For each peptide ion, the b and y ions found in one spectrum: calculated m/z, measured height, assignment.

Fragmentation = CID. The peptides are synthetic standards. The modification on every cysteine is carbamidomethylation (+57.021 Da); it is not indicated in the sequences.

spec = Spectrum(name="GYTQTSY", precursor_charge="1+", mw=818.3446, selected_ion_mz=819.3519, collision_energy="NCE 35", Mz=[322.140, 370.161, 450.198, 498.219, 551.246, 599.267, 638.278], i=[6, 3, 6, 9, 48, 24, 100], assignment=["b3", "y3", "b4", "y4", "b5", "y5", "b6"])

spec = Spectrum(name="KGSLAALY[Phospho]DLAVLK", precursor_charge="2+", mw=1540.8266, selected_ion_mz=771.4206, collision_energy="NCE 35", Mz=[260.197, 359.265, 386.240, 430.302, 442.717, 451.225, 457.277, 500.231, 507.767, 528.314, 543.386, 556.773, 592.292, 635.346, 641.398, 641.826, 658.413, 698.368, 707.373, 884.428, 901.443, 999.455, 1014.527, 1085.564, 1112.539, 1156.601, 1183.576, 1269.685, 1282.644, 1356.717, 1395.728, 1413.739], i=[26, 19, 14, 12, 7, 4, 22, 12, 7, 18, 61, 18, 15, 5, 42, 19, 39, 21, 39, 12, 43, 78, 49, 100, 19, 51, 67, 10, 84, 13, 65, 74], assignment=["y2", "y3", "b4", "y4", "b8(2+)", "y7(2+)", "b5", "b9(2+)", "y8(2+)", "b6", "y5", "b10(2+)", "b11(2+)", "y11(2+)", "b7", "b12(2+)", "y6", "b13(2+)", "y13(2+)", "b8", "y7", "b9", "y8", "y9", "b10", "y10", "b11", "y11", "b12", "y12", "b13", "y13"])

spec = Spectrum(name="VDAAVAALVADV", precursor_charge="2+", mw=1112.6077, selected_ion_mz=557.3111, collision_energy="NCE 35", Mz=[215.103, 233.113, 286.140, 304.150, 357.177, 403.219, 456.245, 516.303, 527.282, 587.340, 598.320, 658.377, 711.404, 757.445, 810.472, 881.509, 996.536, 1014.547], i=[4, 11, 4, 21, 14, 69, 72, 68, 57, 42, 61, 100, 93, 8, 49, 14, 29, 3], assignment=["b2", "y2", "b3", "y3", "b4", "y4", "b5", "y5", "b6", "y6", "b7", "y7", "b8", "y8", "b9", "b10", "b11", "y11"])

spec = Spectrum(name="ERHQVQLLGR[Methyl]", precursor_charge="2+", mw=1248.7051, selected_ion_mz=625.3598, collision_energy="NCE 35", Mz=[189.135, 246.156, 286.151, 325.672, 359.240, 389.701, 423.210, 446.243, 472.324, 482.788, 502.785, 531.296, 551.268, 560.839, 600.383, 650.337, 699.451, 778.395, 827.510, 891.480, 964.569, 1004.564, 1061.585], i=[3, 2, 10, 1, 4, 6, 1, 14, 5, 10, 6, 4, 6, 100, 10, 4, 10, 4, 12, 7, 36, 5, 10], assignment=["y1", "y2", "b2", "b5(2+)", "y3", "b6(2+)", "b3", "b7(2+)", "y4", "y8(2+)", "b8(2+)", "b9(2+)", "b4", "y9(2+)", "y5", "b5", "y6", "b6", "y7", "b7", "y8", "b8", "b9"])

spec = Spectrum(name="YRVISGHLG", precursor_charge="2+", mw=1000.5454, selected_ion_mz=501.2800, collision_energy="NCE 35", Mz=[189.123, 320.172, 326.182, 383.204, 407.222, 463.764, 470.236, 532.324, 619.356, 676.378, 682.388, 813.437], i=[4, 2, 2, 1, 100, 56, 4, 4, 2, 12, 2, 22], assignment=["y2", "b2", "y3", "y4", "b7(2+)", "b8(2+)", "y5", "b4", "b5", "b6", "y7", "b7"])

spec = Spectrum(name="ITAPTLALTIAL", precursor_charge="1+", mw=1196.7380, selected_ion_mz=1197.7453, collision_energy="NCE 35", Mz=[383.229, 597.361, 668.398, 781.482, 882.529, 912.576, 983.614, 995.614, 1066.651, 1084.661], i=[4, 6, 15, 27, 19, 10, 4, 67, 100, 23], assignment=["b4", "b6", "b7", "b8", "b9", "y9", "y10", "b10", "b11", "y11"])